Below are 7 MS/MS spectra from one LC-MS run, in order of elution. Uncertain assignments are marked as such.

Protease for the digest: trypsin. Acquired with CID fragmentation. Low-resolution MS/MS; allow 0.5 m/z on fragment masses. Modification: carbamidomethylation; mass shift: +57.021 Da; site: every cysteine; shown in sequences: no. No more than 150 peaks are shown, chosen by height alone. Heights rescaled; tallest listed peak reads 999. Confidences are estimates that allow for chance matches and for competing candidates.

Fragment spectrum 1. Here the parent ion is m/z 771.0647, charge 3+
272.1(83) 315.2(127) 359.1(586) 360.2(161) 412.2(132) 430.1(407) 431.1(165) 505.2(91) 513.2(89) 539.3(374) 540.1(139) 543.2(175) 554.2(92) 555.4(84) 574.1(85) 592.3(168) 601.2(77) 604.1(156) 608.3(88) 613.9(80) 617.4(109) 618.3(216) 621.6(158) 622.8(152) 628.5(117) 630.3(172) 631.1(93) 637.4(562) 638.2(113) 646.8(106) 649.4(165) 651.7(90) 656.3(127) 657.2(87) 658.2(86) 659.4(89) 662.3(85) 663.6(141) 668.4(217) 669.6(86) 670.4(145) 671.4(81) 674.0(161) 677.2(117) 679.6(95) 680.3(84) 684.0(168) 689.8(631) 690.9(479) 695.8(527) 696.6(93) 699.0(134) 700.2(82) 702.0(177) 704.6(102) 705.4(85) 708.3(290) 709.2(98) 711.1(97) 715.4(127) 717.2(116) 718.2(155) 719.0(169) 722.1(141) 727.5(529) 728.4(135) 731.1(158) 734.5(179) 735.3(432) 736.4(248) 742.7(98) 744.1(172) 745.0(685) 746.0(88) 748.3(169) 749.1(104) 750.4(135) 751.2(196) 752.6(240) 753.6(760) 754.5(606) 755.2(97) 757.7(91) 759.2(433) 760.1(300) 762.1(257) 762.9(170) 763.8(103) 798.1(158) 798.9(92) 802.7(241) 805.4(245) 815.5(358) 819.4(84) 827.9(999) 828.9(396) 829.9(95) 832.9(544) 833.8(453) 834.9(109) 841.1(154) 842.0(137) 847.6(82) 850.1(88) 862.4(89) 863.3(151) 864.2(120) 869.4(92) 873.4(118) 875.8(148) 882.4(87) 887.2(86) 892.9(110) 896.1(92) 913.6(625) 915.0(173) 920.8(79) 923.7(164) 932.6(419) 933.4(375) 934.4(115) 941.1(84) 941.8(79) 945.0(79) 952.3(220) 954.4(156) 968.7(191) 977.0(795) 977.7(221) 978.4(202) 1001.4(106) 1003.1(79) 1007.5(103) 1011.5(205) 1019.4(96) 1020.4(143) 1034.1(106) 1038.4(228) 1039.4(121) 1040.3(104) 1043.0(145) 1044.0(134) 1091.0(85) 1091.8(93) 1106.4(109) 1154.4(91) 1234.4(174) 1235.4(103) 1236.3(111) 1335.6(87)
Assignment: LIPPSSISNEPVTN[Deamidated]GSSSIASPR
Confidence: highly likely, 90%
Neutral mass: 2310.172 Da
Ion assignments: 272.1 (y2) | 359.1 (y3) | 430.1 (y4) | 543.2 (y5) | 630.3 (y6) | 717.2 (y7) | 539.3 (y11++) | 637.4 (y13++) | 702.0 (y14++) | 759.2 (y15++) | 1043.0 (y21++) | 708.3 (b7) | 1038.4 (b10) | 1234.4 (b12) | 1335.6 (b13) | 668.4 (b13++) | 941.8 (b19++) | 977.0 (b20++) | 932.6 (b19-H2O++) | 1020.4 (b21++ or b10-H2O) | 360.2 (y3 iso1) | 431.1 (y4 iso1) | 631.1 (y6 iso1) | 709.2 (b7 iso1) | 1039.4 (b10 iso1) | 1235.4 (b12 iso1)

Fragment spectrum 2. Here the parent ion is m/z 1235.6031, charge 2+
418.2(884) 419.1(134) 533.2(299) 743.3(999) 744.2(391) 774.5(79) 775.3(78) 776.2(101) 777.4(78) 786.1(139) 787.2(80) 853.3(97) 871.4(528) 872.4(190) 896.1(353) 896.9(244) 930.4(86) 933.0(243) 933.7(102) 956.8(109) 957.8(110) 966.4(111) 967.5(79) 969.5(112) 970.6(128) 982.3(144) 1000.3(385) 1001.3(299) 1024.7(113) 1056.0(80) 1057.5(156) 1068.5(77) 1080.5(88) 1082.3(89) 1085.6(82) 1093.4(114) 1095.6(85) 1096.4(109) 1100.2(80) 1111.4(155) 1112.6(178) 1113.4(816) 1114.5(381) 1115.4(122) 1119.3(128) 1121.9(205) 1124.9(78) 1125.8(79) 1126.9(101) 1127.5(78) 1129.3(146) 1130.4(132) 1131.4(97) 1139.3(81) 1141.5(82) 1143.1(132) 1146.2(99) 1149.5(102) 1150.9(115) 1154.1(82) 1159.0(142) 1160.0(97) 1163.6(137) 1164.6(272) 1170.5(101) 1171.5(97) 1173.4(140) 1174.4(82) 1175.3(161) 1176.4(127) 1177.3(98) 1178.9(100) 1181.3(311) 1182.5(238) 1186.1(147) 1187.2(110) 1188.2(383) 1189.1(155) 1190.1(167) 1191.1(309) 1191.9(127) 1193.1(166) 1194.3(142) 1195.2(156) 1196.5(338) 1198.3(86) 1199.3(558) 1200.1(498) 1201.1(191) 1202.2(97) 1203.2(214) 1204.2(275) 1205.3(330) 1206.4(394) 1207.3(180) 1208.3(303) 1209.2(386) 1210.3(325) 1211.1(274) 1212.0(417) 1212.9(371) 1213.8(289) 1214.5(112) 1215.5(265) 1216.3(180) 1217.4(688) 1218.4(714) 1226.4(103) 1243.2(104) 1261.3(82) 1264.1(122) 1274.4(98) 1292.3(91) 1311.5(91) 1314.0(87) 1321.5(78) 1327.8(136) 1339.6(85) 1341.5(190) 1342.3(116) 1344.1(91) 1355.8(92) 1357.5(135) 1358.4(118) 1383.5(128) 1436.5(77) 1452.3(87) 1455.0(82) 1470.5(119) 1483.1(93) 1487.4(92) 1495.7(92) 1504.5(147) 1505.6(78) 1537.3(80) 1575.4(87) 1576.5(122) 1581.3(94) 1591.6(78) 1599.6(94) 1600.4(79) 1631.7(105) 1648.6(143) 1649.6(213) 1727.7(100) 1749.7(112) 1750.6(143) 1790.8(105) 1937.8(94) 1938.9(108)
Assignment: VEELSYTGSYLDIEKPIN[Deamidated]AGDR
Confidence: highly likely, 95%
Neutral mass: 2469.192 Da
Ion assignments: 418.2 (y4) | 533.2 (y5) | 743.3 (y7) | 871.4 (y8) | 1000.3 (y9) | 1113.4 (y10) | 1341.5 (y12) | 1591.6 (y14) | 1648.6 (y15) | 1749.7 (y16) | 1186.1 (y21++) | 966.4 (b9) | 1129.3 (b10) | 1357.5 (b12) | 1470.5 (b13) | 1599.6 (b14) | 1727.7 (b15) | 1937.8 (b17) | 853.3 (y8-H2O) | 1096.4 (y10-NH3) | 1111.4 (b10-H2O) | 1339.6 (b12-H2O) | 1226.4 (parent-H2O++) | 419.1 (y4 iso1) | 744.2 (y7 iso1) | 872.4 (y8 iso1) | 967.5 (b9 iso1) | 1001.3 (y9 iso1) | 1114.5 (y10 iso1) | 1342.3 (y12 iso1) | 1358.4 (b12 iso1) | 1600.4 (b14 iso1) | 1750.6 (y16 iso1) | 1938.9 (b17 iso1)

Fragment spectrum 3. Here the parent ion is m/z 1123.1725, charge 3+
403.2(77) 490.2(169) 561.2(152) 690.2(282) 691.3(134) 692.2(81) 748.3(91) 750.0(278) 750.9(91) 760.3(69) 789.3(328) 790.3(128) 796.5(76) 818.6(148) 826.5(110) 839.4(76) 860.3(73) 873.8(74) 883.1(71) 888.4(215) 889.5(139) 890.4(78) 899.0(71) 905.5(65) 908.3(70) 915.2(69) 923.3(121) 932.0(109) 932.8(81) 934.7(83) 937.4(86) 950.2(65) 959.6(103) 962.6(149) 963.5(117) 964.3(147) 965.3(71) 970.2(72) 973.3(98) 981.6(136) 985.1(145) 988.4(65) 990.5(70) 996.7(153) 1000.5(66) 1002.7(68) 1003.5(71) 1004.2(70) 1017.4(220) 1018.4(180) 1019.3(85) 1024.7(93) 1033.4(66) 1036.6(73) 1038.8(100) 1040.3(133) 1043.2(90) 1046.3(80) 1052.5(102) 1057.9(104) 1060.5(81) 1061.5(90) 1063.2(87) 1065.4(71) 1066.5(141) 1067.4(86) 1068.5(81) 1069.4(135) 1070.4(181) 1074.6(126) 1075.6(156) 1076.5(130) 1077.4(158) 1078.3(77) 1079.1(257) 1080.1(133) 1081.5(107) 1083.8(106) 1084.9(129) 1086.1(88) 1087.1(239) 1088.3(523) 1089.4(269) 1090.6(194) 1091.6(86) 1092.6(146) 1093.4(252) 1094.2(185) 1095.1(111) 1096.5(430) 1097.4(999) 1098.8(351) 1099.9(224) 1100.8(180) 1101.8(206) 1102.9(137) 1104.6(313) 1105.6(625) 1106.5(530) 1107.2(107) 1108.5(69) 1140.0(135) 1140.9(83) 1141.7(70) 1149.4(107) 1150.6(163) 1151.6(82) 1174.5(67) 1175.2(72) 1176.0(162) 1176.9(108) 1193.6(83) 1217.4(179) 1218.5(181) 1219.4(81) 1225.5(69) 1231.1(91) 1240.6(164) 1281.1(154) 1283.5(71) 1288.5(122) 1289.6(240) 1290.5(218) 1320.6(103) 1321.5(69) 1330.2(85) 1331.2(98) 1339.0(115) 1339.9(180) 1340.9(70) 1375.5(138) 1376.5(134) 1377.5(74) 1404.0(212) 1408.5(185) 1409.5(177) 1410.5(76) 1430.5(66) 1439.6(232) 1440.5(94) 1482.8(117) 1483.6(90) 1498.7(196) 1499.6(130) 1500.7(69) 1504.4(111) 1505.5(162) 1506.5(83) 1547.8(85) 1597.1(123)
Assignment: LN[Deamidated]GENAQKDDSSESDATVESAEAEVVEASEVR via the M+1 peak
Confidence: more likely than not, 75%
Next best: LNGEN[Deamidated]AQKDDSSESDATVESAEAEVVEASEVR via the M+1 peak, less likely, 15%; something else, less likely, 10%
Neutral mass: 3366.496 Da (M+1 peak)
Ion assignments, assuming the first: 403.2 (y3) | 490.2 (y4) | 561.2 (y5) | 690.2 (y6) | 789.3 (y7) | 888.4 (y8) | 1017.4 (y9) | 1088.3 (y10) | 1288.5 (y12) | 1097.4 (y21++) | 932.0 (b18++) | 1075.6 (b21++) | 1140.0 (b22++) | 1289.6 (b25++) | 1339.0 (b26++) | 1482.8 (b29++) | 1070.4 (y10-H2O) | 839.4 (b8-NH3) | 1069.4 (b10-NH3) | 691.3 (y6 iso1) | 790.3 (y7 iso1) | 889.5 (y8 iso1) | 1018.4 (y9 iso1) | 1089.4 (y10 iso1)

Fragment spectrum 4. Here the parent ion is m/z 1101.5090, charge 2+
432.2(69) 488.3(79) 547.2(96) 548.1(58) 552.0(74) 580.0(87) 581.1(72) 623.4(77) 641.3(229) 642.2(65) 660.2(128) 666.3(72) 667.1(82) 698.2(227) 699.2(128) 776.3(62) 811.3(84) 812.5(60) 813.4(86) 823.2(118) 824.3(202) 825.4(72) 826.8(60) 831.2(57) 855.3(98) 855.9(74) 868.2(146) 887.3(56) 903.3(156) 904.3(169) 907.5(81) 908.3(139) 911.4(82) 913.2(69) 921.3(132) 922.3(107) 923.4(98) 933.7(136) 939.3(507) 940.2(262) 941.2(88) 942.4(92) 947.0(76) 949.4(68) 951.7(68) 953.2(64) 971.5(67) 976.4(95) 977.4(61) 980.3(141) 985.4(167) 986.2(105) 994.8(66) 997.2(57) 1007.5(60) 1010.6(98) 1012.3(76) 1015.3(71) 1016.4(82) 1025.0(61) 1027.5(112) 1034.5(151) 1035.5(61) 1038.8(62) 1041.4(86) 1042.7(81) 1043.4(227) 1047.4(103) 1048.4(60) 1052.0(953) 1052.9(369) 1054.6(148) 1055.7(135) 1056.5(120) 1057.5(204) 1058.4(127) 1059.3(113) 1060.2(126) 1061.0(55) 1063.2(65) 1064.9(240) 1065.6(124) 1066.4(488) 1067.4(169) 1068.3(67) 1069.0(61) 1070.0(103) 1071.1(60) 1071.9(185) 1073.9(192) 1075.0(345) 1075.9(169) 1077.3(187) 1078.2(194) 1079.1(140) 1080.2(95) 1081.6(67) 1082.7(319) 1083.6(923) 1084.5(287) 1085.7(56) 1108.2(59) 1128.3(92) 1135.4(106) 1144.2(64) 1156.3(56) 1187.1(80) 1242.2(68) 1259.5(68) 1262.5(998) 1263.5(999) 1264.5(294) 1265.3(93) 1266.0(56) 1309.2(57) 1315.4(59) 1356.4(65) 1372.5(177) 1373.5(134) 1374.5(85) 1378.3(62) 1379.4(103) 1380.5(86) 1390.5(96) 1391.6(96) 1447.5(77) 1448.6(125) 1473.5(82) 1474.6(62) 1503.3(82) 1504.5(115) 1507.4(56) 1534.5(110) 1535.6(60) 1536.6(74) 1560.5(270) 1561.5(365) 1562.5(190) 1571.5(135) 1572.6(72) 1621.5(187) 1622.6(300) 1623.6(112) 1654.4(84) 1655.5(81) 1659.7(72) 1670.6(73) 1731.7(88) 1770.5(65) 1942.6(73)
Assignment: DGYMISSGQPVN[Deamidated]EYIDSAVR
Confidence: highly likely, 90%
Next best: DGYMISSGQPVNEYIDSAVR via the M+1 peak, less likely, 5%
Neutral mass: 2201.003 Da
Ion assignments, assuming the first: 432.2 (y4) | 547.2 (y5) | 660.2 (y6) | 823.2 (y7) | 1263.5 (y11) | 1448.6 (y13) | 1622.6 (y15) | 580.0 (b5) | 667.1 (b6) | 811.3 (b8) | 939.3 (b9) | 1135.4 (b11) | 1379.4 (b13) | 1770.5 (b16) | 921.3 (b9-H2O) | 911.4 (a9) | 940.2 (b9 iso1) | 1264.5 (y11 iso1) | 1380.5 (b13 iso1) | 1623.6 (y15 iso1)

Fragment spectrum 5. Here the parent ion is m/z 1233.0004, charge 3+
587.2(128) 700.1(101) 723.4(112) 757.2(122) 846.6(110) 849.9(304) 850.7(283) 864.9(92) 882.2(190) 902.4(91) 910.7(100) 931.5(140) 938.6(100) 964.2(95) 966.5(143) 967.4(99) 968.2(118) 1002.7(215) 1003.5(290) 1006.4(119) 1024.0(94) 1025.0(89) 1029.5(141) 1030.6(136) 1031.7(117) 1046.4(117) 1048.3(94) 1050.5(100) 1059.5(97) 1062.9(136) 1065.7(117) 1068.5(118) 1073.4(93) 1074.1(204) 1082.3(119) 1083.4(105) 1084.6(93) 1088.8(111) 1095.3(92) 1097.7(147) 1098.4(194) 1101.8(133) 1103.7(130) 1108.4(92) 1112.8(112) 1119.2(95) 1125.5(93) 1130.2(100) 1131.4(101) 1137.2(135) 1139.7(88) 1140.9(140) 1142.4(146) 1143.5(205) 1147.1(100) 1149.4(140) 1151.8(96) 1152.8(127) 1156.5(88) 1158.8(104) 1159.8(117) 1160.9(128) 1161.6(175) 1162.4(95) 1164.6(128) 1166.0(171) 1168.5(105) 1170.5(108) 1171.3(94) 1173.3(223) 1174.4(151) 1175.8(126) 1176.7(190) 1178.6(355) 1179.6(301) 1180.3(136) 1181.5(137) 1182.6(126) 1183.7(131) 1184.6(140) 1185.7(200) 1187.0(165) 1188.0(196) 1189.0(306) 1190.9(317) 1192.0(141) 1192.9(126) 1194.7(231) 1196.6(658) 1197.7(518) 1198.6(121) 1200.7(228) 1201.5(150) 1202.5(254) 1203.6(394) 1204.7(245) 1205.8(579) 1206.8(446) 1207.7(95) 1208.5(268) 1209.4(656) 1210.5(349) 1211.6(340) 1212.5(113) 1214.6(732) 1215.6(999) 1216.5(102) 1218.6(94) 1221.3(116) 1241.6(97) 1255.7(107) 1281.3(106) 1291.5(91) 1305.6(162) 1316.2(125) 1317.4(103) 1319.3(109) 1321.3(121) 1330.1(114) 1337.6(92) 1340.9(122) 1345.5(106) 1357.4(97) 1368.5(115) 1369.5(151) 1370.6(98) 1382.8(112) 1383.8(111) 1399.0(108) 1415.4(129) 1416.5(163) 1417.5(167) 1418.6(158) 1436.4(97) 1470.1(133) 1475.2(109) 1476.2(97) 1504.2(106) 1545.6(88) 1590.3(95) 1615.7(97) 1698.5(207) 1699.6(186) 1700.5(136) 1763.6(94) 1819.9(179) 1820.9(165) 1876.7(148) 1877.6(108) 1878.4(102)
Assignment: ESLTVARPPEVSAPDAAALPVAALTAHQALTQSANVK via the M+2 peak
Confidence: less likely, 20%
Next best: ESLTVARPPEVSAPDAAALPVAALTAHQ[Deamidated]ALTQSANVK via the M+1 peak, less likely, 5%; something else, more likely than not, 75%
The 1 Da shift has two readings: isotope or deamidation.
Neutral mass: 3695.979 Da (M+2 peak)
Ion assignments, assuming the first: 931.5 (y9) | 1059.5 (y10) | 1196.6 (y11) | 1819.9 (y18) | 910.7 (y18++) | 1002.7 (y20++) | 1215.6 (y25++) | 1337.6 (b13) | 846.6 (b17++) | 882.2 (b18++) | 938.6 (b19++) | 1214.6 (b25++) | 1382.8 (b28++) | 1205.8 (b25-H2O++) | 1197.7 (y11 iso1) | 1820.9 (y18 iso1)

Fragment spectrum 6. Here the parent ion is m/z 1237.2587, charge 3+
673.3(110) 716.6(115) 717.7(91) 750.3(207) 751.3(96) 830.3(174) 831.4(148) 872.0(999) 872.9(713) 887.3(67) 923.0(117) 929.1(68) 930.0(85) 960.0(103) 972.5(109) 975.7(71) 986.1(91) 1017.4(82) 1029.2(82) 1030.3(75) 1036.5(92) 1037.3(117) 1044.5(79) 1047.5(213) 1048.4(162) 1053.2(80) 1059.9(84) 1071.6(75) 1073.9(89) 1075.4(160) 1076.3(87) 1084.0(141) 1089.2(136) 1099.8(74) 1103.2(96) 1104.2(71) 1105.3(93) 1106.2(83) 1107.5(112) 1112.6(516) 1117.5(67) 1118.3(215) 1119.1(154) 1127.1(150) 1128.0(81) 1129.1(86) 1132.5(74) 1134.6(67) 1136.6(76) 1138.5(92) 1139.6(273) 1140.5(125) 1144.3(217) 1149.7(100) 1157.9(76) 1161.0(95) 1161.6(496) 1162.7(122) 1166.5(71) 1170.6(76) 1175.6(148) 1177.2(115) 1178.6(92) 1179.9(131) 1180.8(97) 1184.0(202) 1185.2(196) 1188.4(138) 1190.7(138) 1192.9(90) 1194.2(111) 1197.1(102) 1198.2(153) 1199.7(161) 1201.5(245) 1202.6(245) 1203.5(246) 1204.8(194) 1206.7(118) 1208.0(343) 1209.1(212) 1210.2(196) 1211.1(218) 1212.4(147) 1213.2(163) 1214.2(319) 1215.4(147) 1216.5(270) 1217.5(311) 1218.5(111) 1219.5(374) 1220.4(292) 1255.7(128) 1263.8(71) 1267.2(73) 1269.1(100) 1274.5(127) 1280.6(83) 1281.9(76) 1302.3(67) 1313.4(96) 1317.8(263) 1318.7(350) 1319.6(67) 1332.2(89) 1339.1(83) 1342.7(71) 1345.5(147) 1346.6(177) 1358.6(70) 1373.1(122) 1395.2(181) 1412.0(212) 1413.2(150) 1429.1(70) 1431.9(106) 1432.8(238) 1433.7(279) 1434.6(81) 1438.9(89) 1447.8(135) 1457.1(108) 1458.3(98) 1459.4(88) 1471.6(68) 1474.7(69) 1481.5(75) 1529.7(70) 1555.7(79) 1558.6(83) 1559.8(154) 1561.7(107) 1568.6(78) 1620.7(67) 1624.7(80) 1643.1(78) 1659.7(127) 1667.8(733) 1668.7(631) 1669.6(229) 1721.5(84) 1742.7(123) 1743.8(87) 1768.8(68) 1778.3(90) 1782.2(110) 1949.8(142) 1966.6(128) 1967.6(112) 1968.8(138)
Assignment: SSANVEDLAGMSAAGLYESIPN[Deamidated]VSPSNPTVFGNAVSR
Confidence: less likely, 30%
Next best: SSAN[Deamidated]VEDLAGMSAAGLYESIPNVSPSNPTVFGNAVSR, less likely, 5%; something else, more likely than not, 65%
These differ only in where the modification sits.
Neutral mass: 3708.754 Da
Ion assignments, assuming the first: 750.3 (y7) | 1047.5 (y10) | 1161.6 (y11) | 1345.5 (y13) | 1432.8 (y14) | 929.1 (y18++) | 972.5 (y19++) | 1037.3 (y20++) | 1447.8 (y29++) | 887.3 (b9) | 1474.7 (b16) | 1139.6 (b23++) | 1332.2 (b27++) | 1620.7 (b17-NH3) | 1134.6 (a12) | 751.3 (y7 iso1) | 1048.4 (y10 iso1) | 1162.7 (y11 iso1)

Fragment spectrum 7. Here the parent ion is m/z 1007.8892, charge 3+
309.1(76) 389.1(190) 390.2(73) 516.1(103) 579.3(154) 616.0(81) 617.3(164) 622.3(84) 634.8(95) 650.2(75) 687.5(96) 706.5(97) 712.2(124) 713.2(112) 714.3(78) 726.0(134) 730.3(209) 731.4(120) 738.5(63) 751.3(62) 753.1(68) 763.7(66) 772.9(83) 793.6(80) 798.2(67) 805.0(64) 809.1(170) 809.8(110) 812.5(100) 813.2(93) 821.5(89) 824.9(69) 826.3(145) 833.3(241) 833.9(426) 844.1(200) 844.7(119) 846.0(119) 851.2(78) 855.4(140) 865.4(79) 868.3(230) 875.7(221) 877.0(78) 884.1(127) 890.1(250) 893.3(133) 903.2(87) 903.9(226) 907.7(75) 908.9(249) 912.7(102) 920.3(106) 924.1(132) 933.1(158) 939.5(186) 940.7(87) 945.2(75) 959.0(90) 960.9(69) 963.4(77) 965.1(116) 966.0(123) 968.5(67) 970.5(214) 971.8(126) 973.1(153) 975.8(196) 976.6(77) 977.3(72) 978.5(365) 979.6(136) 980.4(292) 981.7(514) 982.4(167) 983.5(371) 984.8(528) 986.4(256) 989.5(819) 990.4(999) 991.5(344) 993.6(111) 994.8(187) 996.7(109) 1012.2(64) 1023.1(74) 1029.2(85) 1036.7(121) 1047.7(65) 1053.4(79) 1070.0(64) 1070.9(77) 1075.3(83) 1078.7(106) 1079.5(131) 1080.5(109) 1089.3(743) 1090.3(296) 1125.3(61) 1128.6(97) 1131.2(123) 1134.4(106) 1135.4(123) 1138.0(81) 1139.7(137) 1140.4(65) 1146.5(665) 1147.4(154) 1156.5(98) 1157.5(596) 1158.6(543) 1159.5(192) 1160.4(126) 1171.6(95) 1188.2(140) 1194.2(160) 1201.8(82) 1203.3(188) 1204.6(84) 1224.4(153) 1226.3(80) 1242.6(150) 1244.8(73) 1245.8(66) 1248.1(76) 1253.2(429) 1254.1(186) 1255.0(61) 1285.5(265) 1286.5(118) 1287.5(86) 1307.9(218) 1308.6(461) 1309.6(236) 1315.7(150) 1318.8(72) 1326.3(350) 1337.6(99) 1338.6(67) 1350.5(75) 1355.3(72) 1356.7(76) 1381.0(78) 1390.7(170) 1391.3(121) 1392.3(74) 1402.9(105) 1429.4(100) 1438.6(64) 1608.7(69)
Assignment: GIDMVTINPAMVIGPLLQPTLNTSAAAIAK via the M+1 peak
Confidence: more likely than not, 75%
Next best: GIDMVTINPAMVIGPLLQ[Deamidated]PTLNTSAAAIAK, less likely, 10%; something else, less likely, 15%
The 1 Da shift has two readings: isotope or deamidation.
Neutral mass: 3020.646 Da (M+1 peak)
Ion assignments, assuming the first: 1157.5 (y12) | 1285.5 (y13) | 805.0 (y16++) | 833.9 (y17++) | 890.1 (y18++) | 939.5 (y19++) | 1089.3 (y22++) | 1146.5 (y23++) | 1253.2 (y25++) | 617.3 (b6) | 730.3 (b7) | 1242.6 (b12) | 826.3 (b8-H2O) | 731.4 (b7 iso1) | 1158.6 (y12 iso1) | 1286.5 (y13 iso1)